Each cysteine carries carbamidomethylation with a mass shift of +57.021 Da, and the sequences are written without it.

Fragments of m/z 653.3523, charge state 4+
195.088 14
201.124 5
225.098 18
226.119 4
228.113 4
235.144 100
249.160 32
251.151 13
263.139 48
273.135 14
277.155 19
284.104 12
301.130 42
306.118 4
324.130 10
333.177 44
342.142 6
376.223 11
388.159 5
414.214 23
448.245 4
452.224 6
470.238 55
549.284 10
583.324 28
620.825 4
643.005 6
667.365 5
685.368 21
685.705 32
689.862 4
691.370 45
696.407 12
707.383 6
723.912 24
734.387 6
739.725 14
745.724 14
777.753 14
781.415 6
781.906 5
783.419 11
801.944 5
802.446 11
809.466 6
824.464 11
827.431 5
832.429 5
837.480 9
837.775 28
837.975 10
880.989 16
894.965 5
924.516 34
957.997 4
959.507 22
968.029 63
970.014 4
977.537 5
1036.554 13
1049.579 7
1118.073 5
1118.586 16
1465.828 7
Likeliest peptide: VYIYHSSSGGLLRQPQQIIHGEK (0.99)
PTMs: none
Chemical formula: C117H184N34O34
Monoisotopic mass: 2609.3714 Da
Precursor mass error: +3.3 ppm
Bonds covered: 16 of 22
Organism: Mus musculus
Observed mass: 2609.380 Da
Identified fragments:
195.088 14 int HG
201.124 5 ?
225.098 18 int HS
226.119 4 int QP
228.113 4 ?
235.144 100 a2
249.160 32 int YI-28
251.151 13 int IH
263.139 48 b2
273.135 14 int YH-28
277.155 19 int YI
284.104 12 ?
301.130 42 int YH
306.118 4 int HGE-18
324.130 10 int HGE
333.177 44 y3
342.142 6 ?
376.223 11 b3
388.159 5 int YHS
414.214 23 int IYH
448.245 4 ?
452.224 6 y4-18
470.238 55 y4
549.284 10 ?
583.324 28 y5
620.825 4 ?
643.005 6 ?
667.365 5 y11^2
685.368 21 ?
685.705 32 ?
689.862 4 ?
691.370 45 y19^3
696.407 12 y6
707.383 6 ?
723.912 24 y12^2
734.387 6 ?
739.725 14 ?
745.724 14 y20^3
777.753 14 ?
781.415 6 b14^2
781.906 5 ?
783.419 11 y21^3
801.944 5 ?
802.446 11 ?
809.466 6 ?
824.464 11 y7
827.431 5 ?
832.429 5 ?
837.480 9 y15^2
837.775 28 y22^3
837.975 10 y15^2 iso1
880.989 16 y16^2
894.965 5 ?
924.516 34 y17^2
957.997 4 b17^2
959.507 22 y18-17^2
968.029 63 y18^2
970.014 4 ?
977.537 5 ?
1036.554 13 y19^2
1049.579 7 y9
1118.073 5 y20^2
1118.586 16 ?
1465.828 7 ?

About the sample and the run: Sample organism: Mus musculus. The study asks how glucose availability shapes the cargo of extracellular vesicles released by gastric cancer cells. GAN-KP mouse gastric cancer cells were cultured in normal glucose, high glucose or long-term high glucose (a model of chronic diabetes), and EVs from the conditioned media were profiled by proteomics and transcriptomics. Sample conditions: strain: GAN-KP gastric cancer cells; material: extracellular vesicles from conditioned medium. Peptides were produced with trypsin as the protease. The mass spectrometer was Q Exactive.